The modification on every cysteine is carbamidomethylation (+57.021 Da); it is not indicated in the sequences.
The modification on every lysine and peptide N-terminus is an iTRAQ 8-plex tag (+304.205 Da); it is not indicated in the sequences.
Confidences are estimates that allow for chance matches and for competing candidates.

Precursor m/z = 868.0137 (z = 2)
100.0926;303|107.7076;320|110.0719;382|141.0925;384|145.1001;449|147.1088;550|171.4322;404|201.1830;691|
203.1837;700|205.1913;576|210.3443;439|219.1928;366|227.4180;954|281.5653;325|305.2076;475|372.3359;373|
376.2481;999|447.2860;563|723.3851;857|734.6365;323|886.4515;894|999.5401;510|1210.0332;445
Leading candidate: AAFEYIITAK
Conf.: highly likely
Modifications: only the fixed ones; Elemental formula: C68[13C]14H131N17[15N]2O21; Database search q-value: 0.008; Residues the ladder does not order: F3-E4, I7-K10
Fragment assignments:
- 376.2481: b1
- 447.2860: b2
- 723.3851: b4
- 886.4515: b5
- 999.5401: b6

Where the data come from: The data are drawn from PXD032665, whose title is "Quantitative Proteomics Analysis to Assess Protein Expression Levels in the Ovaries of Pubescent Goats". The sample under study is from Capra hircus. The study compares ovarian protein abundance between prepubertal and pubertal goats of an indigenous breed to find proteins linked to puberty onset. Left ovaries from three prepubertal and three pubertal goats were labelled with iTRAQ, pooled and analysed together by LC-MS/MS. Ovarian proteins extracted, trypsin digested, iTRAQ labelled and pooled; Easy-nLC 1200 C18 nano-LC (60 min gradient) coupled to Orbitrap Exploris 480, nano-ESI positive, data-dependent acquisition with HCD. The digestion used trypsin.